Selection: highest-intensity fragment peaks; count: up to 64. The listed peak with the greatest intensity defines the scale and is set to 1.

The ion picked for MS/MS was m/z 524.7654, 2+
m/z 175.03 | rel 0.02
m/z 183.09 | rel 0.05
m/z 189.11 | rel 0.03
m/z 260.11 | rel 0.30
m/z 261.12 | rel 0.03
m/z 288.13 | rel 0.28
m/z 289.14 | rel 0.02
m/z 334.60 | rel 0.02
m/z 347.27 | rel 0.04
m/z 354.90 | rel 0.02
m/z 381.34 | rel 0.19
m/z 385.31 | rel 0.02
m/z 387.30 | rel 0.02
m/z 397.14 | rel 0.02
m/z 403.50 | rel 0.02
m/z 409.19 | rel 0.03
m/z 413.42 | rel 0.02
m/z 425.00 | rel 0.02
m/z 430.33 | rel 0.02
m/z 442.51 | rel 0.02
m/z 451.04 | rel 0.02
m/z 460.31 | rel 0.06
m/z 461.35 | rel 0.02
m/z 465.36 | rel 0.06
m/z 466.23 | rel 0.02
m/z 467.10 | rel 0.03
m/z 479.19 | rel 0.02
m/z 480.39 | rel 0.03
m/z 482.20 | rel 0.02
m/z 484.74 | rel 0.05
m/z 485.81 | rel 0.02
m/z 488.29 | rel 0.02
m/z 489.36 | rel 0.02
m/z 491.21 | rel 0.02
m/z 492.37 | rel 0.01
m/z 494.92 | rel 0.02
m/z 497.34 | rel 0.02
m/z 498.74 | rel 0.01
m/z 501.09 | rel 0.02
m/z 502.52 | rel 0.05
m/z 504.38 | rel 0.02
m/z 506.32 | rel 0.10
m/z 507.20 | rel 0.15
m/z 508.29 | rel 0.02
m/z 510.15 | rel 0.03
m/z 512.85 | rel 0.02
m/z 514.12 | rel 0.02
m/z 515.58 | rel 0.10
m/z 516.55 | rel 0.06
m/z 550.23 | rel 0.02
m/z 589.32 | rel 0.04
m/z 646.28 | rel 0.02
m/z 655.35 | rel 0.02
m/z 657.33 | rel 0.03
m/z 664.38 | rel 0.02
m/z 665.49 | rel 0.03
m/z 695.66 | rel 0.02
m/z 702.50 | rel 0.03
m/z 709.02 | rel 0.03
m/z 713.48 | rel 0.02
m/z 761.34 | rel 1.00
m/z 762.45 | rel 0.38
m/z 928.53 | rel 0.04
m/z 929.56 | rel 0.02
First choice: C[Propionamide]LPGFLGDR
Confidence: 65%
Alternatives: none
Neutral mass: 1047.516 Da
Peak identities:
m/z 175.03 | rel 0.02 | id unassigned
m/z 183.09 | rel 0.05 | id unassigned
m/z 189.11 | rel 0.03 | id unassigned
m/z 260.11 | rel 0.30 | id a2
m/z 261.12 | rel 0.03 | id unassigned
m/z 288.13 | rel 0.28 | id b2
m/z 289.14 | rel 0.02 | id unassigned
m/z 334.60 | rel 0.02 | id unassigned
m/z 347.27 | rel 0.04 | id y3
m/z 354.90 | rel 0.02 | id unassigned
m/z 381.34 | rel 0.19 | id y7++
m/z 385.31 | rel 0.02 | id unassigned
m/z 387.30 | rel 0.02 | id unassigned
m/z 397.14 | rel 0.02 | id unassigned
m/z 403.50 | rel 0.02 | id unassigned
m/z 409.19 | rel 0.03 | id unassigned
m/z 413.42 | rel 0.02 | id unassigned
m/z 425.00 | rel 0.02 | id unassigned
m/z 430.33 | rel 0.02 | id unassigned
m/z 442.51 | rel 0.02 | id unassigned
m/z 451.04 | rel 0.02 | id unassigned
m/z 460.31 | rel 0.06 | id y4
m/z 461.35 | rel 0.02 | id y4 13C
m/z 465.36 | rel 0.06 | id unassigned
m/z 466.23 | rel 0.02 | id unassigned
m/z 467.10 | rel 0.03 | id unassigned
m/z 479.19 | rel 0.02 | id unassigned
m/z 480.39 | rel 0.03 | id unassigned
m/z 482.20 | rel 0.02 | id unassigned
m/z 484.74 | rel 0.05 | id unassigned
m/z 485.81 | rel 0.02 | id unassigned
m/z 488.29 | rel 0.02 | id unassigned
m/z 489.36 | rel 0.02 | id unassigned
m/z 491.21 | rel 0.02 | id unassigned
m/z 492.37 | rel 0.01 | id unassigned
m/z 494.92 | rel 0.02 | id unassigned
m/z 497.34 | rel 0.02 | id unassigned
m/z 498.74 | rel 0.01 | id unassigned
m/z 501.09 | rel 0.02 | id unassigned
m/z 502.52 | rel 0.05 | id unassigned
m/z 504.38 | rel 0.02 | id unassigned
m/z 506.32 | rel 0.10 | id unassigned
m/z 507.20 | rel 0.15 | id unassigned
m/z 508.29 | rel 0.02 | id unassigned
m/z 510.15 | rel 0.03 | id unassigned
m/z 512.85 | rel 0.02 | id unassigned
m/z 514.12 | rel 0.02 | id unassigned
m/z 515.58 | rel 0.10 | id p-H2O++
m/z 516.55 | rel 0.06 | id unassigned
m/z 550.23 | rel 0.02 | id unassigned
m/z 589.32 | rel 0.04 | id unassigned
m/z 646.28 | rel 0.02 | id unassigned
m/z 655.35 | rel 0.02 | id unassigned
m/z 657.33 | rel 0.03 | id unassigned
m/z 664.38 | rel 0.02 | id unassigned
m/z 665.49 | rel 0.03 | id unassigned
m/z 695.66 | rel 0.02 | id unassigned
m/z 702.50 | rel 0.03 | id b6
m/z 709.02 | rel 0.03 | id unassigned
m/z 713.48 | rel 0.02 | id unassigned
m/z 761.34 | rel 1.00 | id y7
m/z 762.45 | rel 0.38 | id y7 13C
m/z 928.53 | rel 0.04 | id unassigned
m/z 929.56 | rel 0.02 | id unassigned

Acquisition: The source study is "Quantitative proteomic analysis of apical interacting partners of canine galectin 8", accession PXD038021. The sample is from Canis lupus familiaris. Conditions of this sample: treatment: GST-galectin 8 pull-down; extract: apical biotinylation and two-step affinity purification. The protease used was trypsin. Run on LTQ Orbitrap Elite, fragmented with CID. MS2 resolution: low (0.5 m/z tolerance).